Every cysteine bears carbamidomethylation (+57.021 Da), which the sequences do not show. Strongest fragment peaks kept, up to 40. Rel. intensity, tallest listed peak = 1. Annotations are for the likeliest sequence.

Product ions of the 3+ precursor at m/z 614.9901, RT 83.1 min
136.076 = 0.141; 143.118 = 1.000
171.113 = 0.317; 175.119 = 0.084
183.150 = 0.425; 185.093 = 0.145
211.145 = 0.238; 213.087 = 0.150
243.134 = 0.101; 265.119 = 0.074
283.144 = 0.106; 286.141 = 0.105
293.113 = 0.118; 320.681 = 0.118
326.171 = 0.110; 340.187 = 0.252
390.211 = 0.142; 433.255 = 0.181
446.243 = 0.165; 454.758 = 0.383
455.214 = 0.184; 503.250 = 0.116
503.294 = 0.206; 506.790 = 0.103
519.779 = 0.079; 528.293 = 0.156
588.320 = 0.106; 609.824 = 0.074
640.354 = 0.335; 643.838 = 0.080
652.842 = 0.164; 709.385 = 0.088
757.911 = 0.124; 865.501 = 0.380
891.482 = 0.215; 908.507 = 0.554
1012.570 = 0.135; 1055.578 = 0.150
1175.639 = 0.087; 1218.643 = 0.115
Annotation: no ion series assigned
ID: no peptide assigned
Neutral mass: 1841.948 Da

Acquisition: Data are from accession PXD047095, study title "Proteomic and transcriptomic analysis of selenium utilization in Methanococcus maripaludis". The sample analysed here came from Methanococcus maripaludis. Conditions of this sample: strain: JJ (DSM 2067); genome: CP026606; material: cells; medium: McSe medium. Protease used: trypsin. Fragmentation by HCD; spectra measured on Q Exactive.